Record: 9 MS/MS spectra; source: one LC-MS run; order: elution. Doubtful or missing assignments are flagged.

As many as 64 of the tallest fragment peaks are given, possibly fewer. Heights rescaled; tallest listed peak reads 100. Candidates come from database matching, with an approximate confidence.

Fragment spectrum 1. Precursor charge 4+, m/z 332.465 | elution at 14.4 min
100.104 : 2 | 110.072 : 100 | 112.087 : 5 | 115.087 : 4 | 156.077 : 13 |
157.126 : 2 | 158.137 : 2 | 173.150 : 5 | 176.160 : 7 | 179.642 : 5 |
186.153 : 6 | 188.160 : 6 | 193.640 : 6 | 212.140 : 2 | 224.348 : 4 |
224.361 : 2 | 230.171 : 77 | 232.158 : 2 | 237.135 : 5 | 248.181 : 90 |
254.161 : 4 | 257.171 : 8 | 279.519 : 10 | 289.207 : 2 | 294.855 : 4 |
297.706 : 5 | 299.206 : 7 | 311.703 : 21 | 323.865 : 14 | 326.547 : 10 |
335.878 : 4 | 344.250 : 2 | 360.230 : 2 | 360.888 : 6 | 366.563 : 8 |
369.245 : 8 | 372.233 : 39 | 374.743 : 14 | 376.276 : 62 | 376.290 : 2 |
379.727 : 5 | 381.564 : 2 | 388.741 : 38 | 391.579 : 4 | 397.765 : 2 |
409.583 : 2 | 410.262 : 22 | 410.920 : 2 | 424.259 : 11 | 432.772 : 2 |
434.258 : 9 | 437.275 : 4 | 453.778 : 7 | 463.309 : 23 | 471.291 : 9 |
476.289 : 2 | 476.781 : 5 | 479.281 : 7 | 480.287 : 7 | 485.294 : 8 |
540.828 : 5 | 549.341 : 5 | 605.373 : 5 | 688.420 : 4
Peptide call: (+229.16)-RPRPGASK(+229.16)
Conf.: tentative
Also possible: n/a
Explained peaks: 112.087 Imm-R-NH3, 193.640 b_1^2+, 230.171 intact tag, 232.158 y_2^2+, 311.703 b_3-NH3^2+, 360.230 b_4-NH3^2+, 376.276 y_1, 388.741 b_5-NH3^2+, 424.259 b_6-NH3^2+, 432.772 b_6^2+, 463.309 y_2, 471.291 y_7^2+, 476.289 b_7^2+, 688.420 y_5

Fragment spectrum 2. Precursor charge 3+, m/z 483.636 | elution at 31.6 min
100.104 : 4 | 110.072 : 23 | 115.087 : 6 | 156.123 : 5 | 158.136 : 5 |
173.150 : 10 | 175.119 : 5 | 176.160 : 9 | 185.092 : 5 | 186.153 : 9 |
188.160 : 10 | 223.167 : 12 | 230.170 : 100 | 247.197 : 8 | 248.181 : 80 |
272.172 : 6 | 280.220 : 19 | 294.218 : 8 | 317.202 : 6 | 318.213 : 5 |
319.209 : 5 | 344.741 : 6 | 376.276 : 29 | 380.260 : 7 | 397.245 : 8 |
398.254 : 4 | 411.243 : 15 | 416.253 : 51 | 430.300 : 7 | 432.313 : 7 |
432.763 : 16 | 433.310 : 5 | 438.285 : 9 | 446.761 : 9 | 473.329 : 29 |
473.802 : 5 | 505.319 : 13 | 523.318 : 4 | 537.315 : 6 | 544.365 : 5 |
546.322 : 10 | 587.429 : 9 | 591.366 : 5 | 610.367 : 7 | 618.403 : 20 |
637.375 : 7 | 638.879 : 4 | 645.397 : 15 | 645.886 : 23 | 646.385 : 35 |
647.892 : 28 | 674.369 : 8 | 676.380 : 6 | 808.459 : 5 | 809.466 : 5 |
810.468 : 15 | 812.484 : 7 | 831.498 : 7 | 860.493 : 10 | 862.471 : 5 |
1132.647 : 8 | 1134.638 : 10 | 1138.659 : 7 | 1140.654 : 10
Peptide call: no confident match

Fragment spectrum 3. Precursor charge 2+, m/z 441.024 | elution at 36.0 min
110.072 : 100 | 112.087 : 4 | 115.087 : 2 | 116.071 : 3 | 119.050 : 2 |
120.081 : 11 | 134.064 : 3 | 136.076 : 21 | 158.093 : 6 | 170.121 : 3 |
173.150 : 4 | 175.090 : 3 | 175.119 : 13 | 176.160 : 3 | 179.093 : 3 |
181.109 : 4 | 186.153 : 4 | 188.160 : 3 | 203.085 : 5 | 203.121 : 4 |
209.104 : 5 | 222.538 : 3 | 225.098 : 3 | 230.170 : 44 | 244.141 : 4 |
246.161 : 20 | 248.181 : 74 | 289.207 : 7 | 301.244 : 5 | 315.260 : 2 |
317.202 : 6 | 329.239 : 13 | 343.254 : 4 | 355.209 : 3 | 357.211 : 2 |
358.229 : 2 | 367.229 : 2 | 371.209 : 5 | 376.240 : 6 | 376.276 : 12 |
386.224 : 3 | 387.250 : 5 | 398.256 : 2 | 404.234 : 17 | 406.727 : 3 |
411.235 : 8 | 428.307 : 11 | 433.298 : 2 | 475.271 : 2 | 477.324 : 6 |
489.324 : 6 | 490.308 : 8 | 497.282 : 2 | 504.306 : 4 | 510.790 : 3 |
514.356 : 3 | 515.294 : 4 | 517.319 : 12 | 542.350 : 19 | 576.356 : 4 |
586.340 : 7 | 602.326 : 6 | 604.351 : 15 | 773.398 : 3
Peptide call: none found

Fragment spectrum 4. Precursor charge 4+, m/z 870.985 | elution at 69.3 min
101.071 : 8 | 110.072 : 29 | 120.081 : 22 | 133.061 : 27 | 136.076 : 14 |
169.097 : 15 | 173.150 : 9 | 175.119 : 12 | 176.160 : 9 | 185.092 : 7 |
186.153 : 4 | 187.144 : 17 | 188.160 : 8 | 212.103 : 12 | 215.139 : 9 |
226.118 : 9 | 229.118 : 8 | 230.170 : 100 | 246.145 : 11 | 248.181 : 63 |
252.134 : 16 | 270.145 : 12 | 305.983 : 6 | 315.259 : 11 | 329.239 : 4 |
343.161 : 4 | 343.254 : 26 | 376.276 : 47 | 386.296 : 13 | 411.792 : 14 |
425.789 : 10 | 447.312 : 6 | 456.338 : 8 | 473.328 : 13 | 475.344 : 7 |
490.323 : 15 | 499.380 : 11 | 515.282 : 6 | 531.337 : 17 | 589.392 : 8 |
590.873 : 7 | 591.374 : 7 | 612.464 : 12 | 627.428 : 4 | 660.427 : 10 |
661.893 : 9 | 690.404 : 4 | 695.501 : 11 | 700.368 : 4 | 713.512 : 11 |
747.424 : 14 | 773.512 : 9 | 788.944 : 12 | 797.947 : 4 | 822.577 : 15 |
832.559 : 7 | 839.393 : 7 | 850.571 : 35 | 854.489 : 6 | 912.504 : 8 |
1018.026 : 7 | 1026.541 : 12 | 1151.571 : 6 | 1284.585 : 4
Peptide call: no reliable match

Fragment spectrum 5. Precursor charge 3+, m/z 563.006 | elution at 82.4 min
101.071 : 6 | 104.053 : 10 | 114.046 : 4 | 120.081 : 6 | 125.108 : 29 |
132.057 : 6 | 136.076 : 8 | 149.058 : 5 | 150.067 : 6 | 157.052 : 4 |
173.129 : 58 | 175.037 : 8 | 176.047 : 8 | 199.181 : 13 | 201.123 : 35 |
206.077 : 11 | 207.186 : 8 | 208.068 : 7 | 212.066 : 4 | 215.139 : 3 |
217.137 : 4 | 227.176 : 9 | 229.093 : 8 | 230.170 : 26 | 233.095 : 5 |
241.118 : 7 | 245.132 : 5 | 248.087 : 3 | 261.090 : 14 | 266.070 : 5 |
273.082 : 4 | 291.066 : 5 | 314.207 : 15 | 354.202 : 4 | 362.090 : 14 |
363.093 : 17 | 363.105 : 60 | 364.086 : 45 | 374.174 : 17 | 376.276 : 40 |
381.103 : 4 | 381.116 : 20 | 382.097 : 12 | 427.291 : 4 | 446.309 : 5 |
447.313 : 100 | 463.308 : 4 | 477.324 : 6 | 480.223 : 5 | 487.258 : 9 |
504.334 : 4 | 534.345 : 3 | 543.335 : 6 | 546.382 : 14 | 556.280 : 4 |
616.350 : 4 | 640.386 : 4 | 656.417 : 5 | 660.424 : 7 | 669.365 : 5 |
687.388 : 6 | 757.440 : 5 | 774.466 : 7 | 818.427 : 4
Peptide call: unidentified

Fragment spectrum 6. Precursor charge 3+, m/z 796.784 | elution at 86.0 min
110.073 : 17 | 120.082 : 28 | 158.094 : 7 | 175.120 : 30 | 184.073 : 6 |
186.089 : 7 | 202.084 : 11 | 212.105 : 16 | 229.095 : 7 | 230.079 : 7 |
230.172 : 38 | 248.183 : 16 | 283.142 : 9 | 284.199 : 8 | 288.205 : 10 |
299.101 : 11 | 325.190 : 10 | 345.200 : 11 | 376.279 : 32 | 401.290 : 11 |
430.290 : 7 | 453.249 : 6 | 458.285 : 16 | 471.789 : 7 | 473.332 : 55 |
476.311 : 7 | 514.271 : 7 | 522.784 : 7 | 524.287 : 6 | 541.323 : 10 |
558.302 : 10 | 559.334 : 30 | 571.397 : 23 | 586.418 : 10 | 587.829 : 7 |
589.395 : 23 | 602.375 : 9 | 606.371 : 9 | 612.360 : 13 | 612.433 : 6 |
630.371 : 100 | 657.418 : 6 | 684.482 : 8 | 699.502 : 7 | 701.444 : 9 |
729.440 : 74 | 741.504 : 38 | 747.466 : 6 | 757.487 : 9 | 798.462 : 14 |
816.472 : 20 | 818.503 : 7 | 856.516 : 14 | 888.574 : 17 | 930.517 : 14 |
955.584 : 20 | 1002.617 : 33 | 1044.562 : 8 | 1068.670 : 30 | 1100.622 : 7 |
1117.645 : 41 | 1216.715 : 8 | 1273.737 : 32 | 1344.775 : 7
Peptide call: unknown

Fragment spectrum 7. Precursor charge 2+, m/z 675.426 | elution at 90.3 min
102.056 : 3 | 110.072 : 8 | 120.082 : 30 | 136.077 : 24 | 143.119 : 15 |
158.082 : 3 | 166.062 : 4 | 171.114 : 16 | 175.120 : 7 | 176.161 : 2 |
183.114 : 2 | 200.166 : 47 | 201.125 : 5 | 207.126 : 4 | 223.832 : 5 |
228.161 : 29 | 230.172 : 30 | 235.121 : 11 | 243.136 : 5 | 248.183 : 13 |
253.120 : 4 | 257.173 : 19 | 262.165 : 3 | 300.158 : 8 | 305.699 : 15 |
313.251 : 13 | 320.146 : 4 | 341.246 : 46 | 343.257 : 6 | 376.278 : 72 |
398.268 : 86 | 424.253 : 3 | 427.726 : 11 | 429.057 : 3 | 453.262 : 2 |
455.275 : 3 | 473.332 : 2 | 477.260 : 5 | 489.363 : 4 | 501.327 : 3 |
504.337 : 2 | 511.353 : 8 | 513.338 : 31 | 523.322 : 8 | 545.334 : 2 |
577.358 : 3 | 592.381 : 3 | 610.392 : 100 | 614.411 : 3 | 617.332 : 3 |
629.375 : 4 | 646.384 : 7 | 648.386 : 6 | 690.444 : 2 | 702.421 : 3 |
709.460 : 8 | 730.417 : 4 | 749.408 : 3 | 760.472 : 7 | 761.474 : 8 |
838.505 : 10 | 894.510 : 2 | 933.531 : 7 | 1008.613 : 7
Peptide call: unidentified

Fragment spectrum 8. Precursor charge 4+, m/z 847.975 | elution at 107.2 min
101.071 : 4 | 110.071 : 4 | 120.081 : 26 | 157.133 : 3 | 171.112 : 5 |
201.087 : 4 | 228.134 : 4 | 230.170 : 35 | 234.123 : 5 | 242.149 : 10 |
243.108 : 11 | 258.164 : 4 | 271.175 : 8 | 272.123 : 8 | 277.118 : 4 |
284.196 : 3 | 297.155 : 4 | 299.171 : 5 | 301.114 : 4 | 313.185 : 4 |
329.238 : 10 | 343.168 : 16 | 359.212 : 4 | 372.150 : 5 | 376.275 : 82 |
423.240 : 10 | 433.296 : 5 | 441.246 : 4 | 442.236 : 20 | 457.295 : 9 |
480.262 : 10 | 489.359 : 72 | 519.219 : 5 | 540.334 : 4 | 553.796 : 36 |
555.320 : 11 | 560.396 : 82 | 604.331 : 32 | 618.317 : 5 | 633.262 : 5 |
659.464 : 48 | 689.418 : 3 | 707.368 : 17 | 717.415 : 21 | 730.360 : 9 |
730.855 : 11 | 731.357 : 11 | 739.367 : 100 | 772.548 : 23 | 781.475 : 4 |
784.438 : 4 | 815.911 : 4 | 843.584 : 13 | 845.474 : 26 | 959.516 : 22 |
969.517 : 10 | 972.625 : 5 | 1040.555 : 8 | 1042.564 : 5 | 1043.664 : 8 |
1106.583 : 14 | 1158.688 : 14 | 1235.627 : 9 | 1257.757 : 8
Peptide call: no confident match

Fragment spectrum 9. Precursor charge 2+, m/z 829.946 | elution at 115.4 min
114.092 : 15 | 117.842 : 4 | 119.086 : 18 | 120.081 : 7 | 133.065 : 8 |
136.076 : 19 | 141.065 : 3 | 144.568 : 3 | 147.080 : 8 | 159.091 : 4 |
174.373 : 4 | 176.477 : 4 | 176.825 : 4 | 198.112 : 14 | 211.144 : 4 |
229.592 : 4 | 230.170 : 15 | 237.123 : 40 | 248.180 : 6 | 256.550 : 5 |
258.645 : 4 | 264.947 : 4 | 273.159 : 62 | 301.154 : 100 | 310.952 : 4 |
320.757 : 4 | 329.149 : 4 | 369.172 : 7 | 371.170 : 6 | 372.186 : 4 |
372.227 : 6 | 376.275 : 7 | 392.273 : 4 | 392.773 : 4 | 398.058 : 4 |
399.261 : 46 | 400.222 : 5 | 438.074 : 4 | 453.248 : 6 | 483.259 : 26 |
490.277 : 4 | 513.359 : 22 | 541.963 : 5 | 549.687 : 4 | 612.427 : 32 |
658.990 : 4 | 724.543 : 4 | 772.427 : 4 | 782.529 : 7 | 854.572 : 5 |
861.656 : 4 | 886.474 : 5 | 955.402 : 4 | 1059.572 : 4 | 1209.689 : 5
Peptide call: unknown

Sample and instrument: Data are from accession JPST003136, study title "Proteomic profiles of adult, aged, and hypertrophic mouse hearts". The sample derives from Mus musculus. The study examines how protein isoform usage in the mouse heart changes with age and with isoproterenol-induced pathological hypertrophy, compared with the fetal gene program. Adult and aged mice of both sexes received saline or isoproterenol by osmotic pump for 7 or 14 days. Left ventricle proteomes were multiplexed with TMT 10-plex. Left ventricles homogenized and sonicated, trypsin digested, TMT 10-plex labelled, high-pH reversed-phase fractionated; nanoLC on Easy-nLC, 120 min gradient, Q-Exactive HF DDA top 15. Sample details: strain: C57BL/6J; material: heart left ventricle. Proteolytic enzyme: trypsin. The method of fragmentation was HCD.